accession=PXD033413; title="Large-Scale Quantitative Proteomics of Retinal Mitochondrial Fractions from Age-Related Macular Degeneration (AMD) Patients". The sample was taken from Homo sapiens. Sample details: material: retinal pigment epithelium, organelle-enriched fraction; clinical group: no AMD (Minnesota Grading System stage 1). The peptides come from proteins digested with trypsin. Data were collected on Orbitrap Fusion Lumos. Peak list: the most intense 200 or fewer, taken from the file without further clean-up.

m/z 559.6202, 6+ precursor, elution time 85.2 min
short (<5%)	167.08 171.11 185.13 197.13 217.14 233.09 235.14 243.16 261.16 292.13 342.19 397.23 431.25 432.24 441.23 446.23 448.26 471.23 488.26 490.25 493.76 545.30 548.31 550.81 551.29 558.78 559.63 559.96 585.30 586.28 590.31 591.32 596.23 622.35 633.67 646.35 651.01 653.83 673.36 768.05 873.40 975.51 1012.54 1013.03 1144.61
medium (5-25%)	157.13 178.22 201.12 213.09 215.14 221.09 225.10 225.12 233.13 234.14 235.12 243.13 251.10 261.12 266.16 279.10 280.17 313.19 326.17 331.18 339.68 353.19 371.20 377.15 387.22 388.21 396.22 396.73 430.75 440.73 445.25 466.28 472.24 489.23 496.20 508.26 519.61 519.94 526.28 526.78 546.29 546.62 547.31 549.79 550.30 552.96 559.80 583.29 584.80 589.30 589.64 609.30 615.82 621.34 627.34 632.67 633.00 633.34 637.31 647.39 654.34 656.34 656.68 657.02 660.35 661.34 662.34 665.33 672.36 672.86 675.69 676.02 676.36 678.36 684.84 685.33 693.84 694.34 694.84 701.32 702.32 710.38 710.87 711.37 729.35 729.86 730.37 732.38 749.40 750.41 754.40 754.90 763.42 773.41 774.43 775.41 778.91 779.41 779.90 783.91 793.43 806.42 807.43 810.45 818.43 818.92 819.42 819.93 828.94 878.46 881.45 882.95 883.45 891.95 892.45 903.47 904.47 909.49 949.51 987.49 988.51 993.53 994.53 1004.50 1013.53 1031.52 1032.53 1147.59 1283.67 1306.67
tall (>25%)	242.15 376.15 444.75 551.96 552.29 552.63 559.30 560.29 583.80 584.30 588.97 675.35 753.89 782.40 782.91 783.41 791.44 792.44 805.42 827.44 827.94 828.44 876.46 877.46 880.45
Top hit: KHSLPDLPYDYGALEPHINAQIMQLHHSK
Est. probability: 0.99
Monoisotopic mass: 3351.6823 Da
Explained intensity: 59%
Bonds covered: 23 of 28
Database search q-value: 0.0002
From protein: Superoxide dismutase [Mn], mitochondrial (SOD2, P04179)
Protein's organism: Homo sapiens
Neutral mass: 3351.678 Da
Cleavage: one end was not made by the enzyme
Order taken from the database: K1-H2, P5-D6, N19-Q21, S28-K29
Peak labels:
  157.13 int AL-CO
  185.13 int AL
  201.12 int SL
  213.09 int PD
  215.14 int LE-CO
  221.09 int YG
  225.10 int HS
  225.12 int LE-H2O
  233.13 int PY-CO
  234.14 y2+
  235.12 int PH
  242.15 int QI
  243.13 int LE
  251.10 int YD-CO
  261.12 int PY
  266.16 b2+
  279.10 int YD
  292.13 int YGA
  313.19 int AQI
  326.17 int LPD
  339.68 b6++
  353.19 b3+
  371.20 y3+
  376.15 int PYD
  377.15 int PYD iso1
  387.22 b7-H2O++
  388.21 int LHH
  396.22 b7++
  396.73 b7++ iso1
  397.23 b7++ iso2
  440.73 y7++
  441.23 y7++ iso1
  444.75 b8++
  445.25 b8++ iso1
  448.26 b4-H2O+
  466.28 b4+
  488.26 y8-H2O++
  490.25 y4-H2O+
  508.26 y4+
  519.61 y13+++
  519.94 y13+++ iso1
  526.28 b9++
  526.78 b9++ iso1
  551.96 y14+++
  552.29 y14+++ iso1
  552.63 y14+++ iso2
  552.96 y14+++ iso3
  583.80 b10++
  584.30 b10++ iso1
  584.80 b10++ iso2
  585.30 b10++ iso3
  596.23 int PYDYG
  621.34 y5+
  622.35 y5+ iso1
  632.67 y16+++
  633.00 y16+++ iso1
  633.34 y16+++ iso2
  633.67 y16+++ iso3
  653.83 y11++
  654.34 y11++ iso1
  656.34 y17+++
  656.68 y17+++ iso1
  657.02 y17+++ iso2
  660.35 b6-H2O+
  661.34 int PHINAQ
  665.33 b11++
  675.35 y18+++
  675.69 y18+++ iso1
  676.02 y18+++ iso2
  676.36 y18+++ iso3
  678.36 b6+
  684.84 b12-H2O++
  685.33 b12-NH3++
  693.84 b12++
  694.34 b12++ iso1
  694.84 b12++ iso2
  701.32 int PDLPYD
  702.32 int PDLPYD iso1
  710.38 y12++
  729.35 b13++
  729.86 b13++ iso1
  732.38 y6-NH3+
  749.40 y6+
  750.41 y6+ iso1
  768.05 y20+++
  778.91 y13++
  779.41 y13++ iso1
  791.44 b7+
  792.44 b7+ iso1
  818.43 y14-H2O++
  827.44 y14++
  827.94 y14++ iso1
  828.44 y14++ iso2
  828.94 y14++ iso3
  880.45 y7+
  881.45 y7+ iso1
  882.95 y15-H2O++
  883.45 y15-H2O++ iso1
  891.95 y15++
  892.45 y23+++
  975.51 y8-H2O+
  993.53 y8+
  994.53 y8+ iso1
  1012.54 y18++
  1306.67 y11+